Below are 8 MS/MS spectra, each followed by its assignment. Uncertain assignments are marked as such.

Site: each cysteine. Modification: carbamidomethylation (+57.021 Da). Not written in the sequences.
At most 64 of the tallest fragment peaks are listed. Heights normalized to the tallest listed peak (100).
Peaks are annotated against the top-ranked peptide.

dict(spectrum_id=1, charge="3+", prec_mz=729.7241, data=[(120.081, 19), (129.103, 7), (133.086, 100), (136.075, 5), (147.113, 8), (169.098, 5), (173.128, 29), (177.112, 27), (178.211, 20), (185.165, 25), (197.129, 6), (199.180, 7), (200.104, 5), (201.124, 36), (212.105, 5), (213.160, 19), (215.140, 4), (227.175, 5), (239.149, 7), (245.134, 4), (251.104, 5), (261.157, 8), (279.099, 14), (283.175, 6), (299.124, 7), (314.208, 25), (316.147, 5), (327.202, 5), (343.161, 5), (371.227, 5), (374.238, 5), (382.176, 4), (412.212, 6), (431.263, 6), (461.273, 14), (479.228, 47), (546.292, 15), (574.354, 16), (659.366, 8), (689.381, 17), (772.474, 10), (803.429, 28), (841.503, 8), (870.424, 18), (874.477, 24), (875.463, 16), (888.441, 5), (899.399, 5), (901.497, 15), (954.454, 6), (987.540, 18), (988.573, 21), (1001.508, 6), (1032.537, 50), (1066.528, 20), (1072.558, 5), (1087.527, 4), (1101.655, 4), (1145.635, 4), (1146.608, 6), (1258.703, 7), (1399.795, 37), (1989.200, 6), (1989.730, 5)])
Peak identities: y1-H2O at 129.103, y1 at 147.113, a2 at 185.165, b2 at 213.160, y2 at 261.157, b3 at 314.208, int. NN(+0.98)L at 343.161, b4 at 371.227, y3 at 374.238, y4 at 461.273, y5 at 574.354, y6 at 689.381, y7 at 803.429, b9-H2O at 870.424, y8 at 874.477, b9 at 888.441, y9 at 987.540, b10 at 1001.508, b11 at 1072.558
Possible sequences:
- VLTGDLDSSLAQLANN(+0.98)LSINK 0.95
Formula: C93H159N25O35; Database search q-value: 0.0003; From protein: Phosphatidylinositol-binding clathrin assembly protein LAP isoform X1 (LOC113499322, A0A7E5W4X5); Measured neutral mass: 2186.150 Da

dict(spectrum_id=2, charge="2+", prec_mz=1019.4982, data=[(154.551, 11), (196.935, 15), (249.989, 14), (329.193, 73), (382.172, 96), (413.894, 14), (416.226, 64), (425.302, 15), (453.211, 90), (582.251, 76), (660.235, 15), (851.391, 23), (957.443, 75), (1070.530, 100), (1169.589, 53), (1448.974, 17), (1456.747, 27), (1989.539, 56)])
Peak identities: y3 at 329.193, b4 at 382.172, y4 at 416.226, b5 at 453.211, b6 at 582.251, b9-H2O at 851.391, y8 at 957.443, y9 at 1070.530, y10 at 1169.589, y13 at 1456.747
Possible sequences:
- VN(-17.03)GQAESSLVLSQYYSPGR 0.30
- VNGQ(-17.03)AESSLVLSQYYSPGR 0.05
Localization is not certain.
Measured neutral mass: 2036.982 Da

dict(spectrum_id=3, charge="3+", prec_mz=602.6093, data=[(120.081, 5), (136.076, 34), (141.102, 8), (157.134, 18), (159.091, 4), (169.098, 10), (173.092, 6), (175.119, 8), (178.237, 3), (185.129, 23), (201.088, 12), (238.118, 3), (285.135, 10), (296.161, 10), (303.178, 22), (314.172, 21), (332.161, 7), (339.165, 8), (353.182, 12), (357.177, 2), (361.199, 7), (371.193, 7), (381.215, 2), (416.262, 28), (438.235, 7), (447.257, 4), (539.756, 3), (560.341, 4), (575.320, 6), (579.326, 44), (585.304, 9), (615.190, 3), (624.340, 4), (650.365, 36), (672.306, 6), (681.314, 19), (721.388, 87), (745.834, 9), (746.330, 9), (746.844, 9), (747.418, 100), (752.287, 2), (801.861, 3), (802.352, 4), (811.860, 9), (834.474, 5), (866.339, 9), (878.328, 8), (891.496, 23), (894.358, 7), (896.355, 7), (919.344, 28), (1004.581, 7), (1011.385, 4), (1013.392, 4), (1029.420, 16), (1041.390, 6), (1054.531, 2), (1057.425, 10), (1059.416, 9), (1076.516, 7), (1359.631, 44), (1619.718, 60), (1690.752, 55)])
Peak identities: immonium Y at 136.076, int. PA-CO at 141.102, a2 at 157.134, int. PA at 169.098, int. AE-CO at 173.092, y1 at 175.119, b2 at 185.129, int. AE at 201.088, b3-H2O at 296.161, y3 at 303.178, b3 at 314.172, int. YPA at 332.161, y4 at 416.262, y5 at 579.326, y6 at 650.365, y13-H2O++ at 672.306, y13++ at 681.314, y7 at 747.418, b7 at 752.287, y15-H2O++ at 802.352, b9-H2O at 878.328, b10-H2O at 1041.390, y10 at 1054.531, b10 at 1059.416
Possible sequences:
- LAEMPADSGYPAYLGAR plus an aluminium ion in place of three protons (+23.958 Da), site not determined 0.90
Measured neutral mass: 1804.806 Da

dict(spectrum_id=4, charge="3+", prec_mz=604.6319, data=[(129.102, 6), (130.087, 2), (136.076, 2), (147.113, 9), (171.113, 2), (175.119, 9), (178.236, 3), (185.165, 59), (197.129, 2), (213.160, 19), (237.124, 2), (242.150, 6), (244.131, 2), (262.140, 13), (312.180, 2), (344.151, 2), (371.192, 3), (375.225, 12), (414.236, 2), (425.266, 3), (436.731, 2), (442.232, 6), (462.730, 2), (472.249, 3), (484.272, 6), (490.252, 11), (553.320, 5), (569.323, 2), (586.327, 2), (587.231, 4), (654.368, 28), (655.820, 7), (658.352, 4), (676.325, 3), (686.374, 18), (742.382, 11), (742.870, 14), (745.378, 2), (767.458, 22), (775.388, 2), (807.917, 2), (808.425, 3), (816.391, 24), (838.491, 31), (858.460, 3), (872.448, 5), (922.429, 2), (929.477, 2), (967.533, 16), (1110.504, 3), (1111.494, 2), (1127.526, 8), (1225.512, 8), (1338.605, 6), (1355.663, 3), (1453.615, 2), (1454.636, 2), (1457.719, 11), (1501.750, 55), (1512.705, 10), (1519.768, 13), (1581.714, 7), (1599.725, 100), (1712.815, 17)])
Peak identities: y1-H2O at 129.102, y1-NH3 at 130.087, y1 at 147.113, a2 at 185.165, int. PV at 197.129, b2 at 213.160, y2-H2O at 244.131, y2 at 262.140, y3 at 375.225, int. DSIR at 472.249, y4 at 490.252, y11++ at 655.820, y6 at 686.374, y15-H3PO4++ at 807.917, y15-H3PO4++ 13C at 808.425, b8 at 858.460, y9 at 1110.504, y14-H3PO4 at 1501.750, y13 at 1512.705, y14-H2O at 1581.714, y14 at 1599.725, y15 at 1712.815
Possible sequences:
- VISSDSIRTS(+79.97)PVDLDK 0.90
- VISSDSIRT(+79.97)SPVDLDK 0.05
Localization is not certain.
Formula: C73H127N20O31P; From protein: Ubiquitin carboxyl-terminal hydrolase (LOC113503645, A0A7E5WL51); Measured neutral mass: 1810.874 Da

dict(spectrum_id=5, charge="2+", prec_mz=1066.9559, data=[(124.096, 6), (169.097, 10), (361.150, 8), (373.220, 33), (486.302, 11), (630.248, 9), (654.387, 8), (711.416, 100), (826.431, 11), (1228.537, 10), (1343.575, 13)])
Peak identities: int. PA at 169.097, y3 at 373.220, y4 at 486.302, y6 at 654.387, y7 at 711.416, y8 at 826.431, y12 at 1228.537, y13 at 1343.575
Possible sequences:
- IDPAMDFDGDDDN(+0.98)GPALPTR 0.90
Formula: C89H133N23O36S; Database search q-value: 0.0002; Measured neutral mass: 2131.897 Da

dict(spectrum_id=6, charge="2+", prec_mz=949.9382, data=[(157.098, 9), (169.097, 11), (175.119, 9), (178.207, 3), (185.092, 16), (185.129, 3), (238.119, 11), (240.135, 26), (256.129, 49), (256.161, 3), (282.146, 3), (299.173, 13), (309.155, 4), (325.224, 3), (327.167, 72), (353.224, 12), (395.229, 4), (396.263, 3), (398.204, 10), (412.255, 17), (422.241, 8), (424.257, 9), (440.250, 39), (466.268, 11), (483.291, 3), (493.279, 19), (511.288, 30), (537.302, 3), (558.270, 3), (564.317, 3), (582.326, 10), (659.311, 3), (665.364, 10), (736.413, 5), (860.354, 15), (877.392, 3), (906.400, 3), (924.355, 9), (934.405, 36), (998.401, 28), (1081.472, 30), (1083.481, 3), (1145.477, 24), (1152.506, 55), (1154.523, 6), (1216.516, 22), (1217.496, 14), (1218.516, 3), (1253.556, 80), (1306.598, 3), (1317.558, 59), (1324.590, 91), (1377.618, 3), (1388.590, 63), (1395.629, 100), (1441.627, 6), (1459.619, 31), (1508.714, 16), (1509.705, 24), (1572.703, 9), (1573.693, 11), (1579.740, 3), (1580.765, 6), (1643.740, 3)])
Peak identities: a2 at 157.098, int. PA at 169.097, y1 at 175.119, b2 at 185.092, int. AL at 185.129, b3-H2O at 238.119, int. PAA at 240.135, b3 at 256.129, a4 at 299.173, b4-H2O at 309.155, b4 at 327.167, a5 at 412.255, b5-H2O at 422.241, int. PAALA at 424.257, b5 at 440.250, a6 at 483.291, b6-H2O at 493.279, b6 at 511.288, b7-H2O at 564.317, b7 at 582.326, y6-CH4SO at 659.311, b8-H2O at 665.364, y7-NH3 at 924.355, y8-CH4SO at 934.405, y8 at 998.401, y9-CH4SO at 1081.472, y9 at 1145.477, y10-CH4SO at 1152.506, y10 at 1216.516, y11-CH4SO at 1253.556, y11 at 1317.558, y12-CH4SO at 1324.590, y12 at 1388.590, y13-CH4SO at 1395.629, y13-H2O at 1441.627, y13 at 1459.619, y14-CH4SO at 1508.714, y14-CH4SO 13C at 1509.705, y14 at 1572.703, y15 at 1643.740
Possible sequences:
- SPAALAATAFGW(+31.99)TGNM(+15.99)ER 0.80
Measured neutral mass: 1897.862 Da

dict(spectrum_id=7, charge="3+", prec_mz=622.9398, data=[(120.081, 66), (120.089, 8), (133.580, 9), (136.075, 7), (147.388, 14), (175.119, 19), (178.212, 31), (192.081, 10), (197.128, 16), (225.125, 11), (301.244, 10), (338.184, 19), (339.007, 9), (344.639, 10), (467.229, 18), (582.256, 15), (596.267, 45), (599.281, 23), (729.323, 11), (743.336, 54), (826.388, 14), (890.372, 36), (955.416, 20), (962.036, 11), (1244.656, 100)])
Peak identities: immonium F at 120.081, immonium Y at 136.075, y1 at 175.119, b2-NH3 at 225.125, y2 at 338.184, y3 at 467.229, b5-NH3 at 582.256, y4 at 596.267, b5 at 599.281, b6-NH3 at 729.323, y5 at 743.336, y6 at 890.372, y7-CH4SO at 955.416
Possible sequences:
- QLENNFTEM(+15.99)FEEYR at M+1 0.99
Formula: C81H116N20O29S; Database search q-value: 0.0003; From protein: Protein FAM98A (LOC113505056, A0A7E5WRW4); Measured neutral mass: 1865.798 Da (M+1 peak)

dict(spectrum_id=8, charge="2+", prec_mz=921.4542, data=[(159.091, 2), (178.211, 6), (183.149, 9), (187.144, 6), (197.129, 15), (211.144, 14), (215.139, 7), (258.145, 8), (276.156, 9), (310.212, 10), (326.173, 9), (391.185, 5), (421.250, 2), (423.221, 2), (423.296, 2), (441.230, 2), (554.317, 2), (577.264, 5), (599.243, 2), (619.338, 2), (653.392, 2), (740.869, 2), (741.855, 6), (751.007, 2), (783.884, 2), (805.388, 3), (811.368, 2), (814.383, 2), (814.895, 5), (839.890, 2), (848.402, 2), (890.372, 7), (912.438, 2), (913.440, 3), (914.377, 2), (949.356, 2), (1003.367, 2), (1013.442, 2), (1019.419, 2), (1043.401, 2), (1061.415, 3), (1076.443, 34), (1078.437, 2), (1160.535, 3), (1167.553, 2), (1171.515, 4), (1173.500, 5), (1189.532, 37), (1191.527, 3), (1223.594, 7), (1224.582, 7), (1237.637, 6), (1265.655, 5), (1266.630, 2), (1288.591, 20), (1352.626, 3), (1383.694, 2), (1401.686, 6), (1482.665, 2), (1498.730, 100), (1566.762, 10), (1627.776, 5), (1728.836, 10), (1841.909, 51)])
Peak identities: immonium W at 159.091, int. PL-CO at 183.149, a2 at 187.144, b2-H2O at 197.129, int. PL at 211.144, b2 at 215.139, y2-H2O at 258.145, y2 at 276.156, int. PLV at 310.212, b3-H2O at 326.173, y3 at 391.185, b4-H2O at 423.221, int. PLVL at 423.296, b4 at 441.230, b5 at 554.317, y4 at 577.264, b6 at 653.392, y13-H2O++ at 740.869, b14++ at 783.884, y14-H2O++ at 805.388, y6 at 811.368, y14++ at 814.383, b15++ at 848.402, p-H2O++ at 912.438, y8 at 1019.419, y9 at 1076.443, y10-H2O at 1171.515, y10 at 1189.532, b12 at 1265.655, y11 at 1288.591, y12-H2O at 1383.694, y12 at 1401.686, y13 at 1498.730, b14 at 1566.762, y14 at 1627.776, y15 at 1728.836, p at 1841.909
Possible sequences:
- ITEPLVLGEGPHWDEK with a sodium ion in place of a proton (+21.982 Da) (unlocalised) 0.90
From protein: Regucalcin (LOC113500261, A0A7E5W7X7); Measured neutral mass: 1840.894 Da

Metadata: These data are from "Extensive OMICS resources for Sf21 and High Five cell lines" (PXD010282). The study covers Spodoptera frugiperda and Trichoplusia ni. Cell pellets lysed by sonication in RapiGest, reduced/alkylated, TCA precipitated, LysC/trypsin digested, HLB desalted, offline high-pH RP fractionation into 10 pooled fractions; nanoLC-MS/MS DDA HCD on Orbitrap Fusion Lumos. The enzyme used for digestion was trypsin. Charge deconvolution was applied to those fragments whose charge was readable.